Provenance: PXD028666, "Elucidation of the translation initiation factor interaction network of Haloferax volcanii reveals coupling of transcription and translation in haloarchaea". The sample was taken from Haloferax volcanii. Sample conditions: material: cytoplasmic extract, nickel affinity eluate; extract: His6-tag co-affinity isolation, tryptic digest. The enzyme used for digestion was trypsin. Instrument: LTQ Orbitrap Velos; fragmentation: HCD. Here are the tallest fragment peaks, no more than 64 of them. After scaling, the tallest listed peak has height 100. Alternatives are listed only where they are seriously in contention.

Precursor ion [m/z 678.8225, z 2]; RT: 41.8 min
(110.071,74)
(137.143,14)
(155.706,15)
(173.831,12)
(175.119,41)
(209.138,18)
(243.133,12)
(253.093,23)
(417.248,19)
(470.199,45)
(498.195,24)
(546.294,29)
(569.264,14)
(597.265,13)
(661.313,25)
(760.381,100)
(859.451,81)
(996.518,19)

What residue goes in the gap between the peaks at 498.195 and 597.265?
For a gap of 99.070, the match is valine (V), with residue mass 99.068.

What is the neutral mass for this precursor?
The value is 1355.630 Da, the product of (m/z − 1.00728) and 2.

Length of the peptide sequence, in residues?
A total of 12 residues.

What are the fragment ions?
  110.071 H immonium
  175.119 y1+
  243.133 int. EL
  253.093 int. DH
  417.248 y3+
  470.199 a5+
  498.195 b5+
  546.294 y4+
  597.265 b6+
  661.313 y5+
  760.381 y6+
  859.451 y7+
  996.518 y8+

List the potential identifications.
GSTDHVVDELER
Estimated probability: 99%

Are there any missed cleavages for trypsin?
The peptide contains none.

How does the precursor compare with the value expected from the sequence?
m/z (calc) = 678.8231; error = -0.9 ppm.

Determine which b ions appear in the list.
b5 and b6.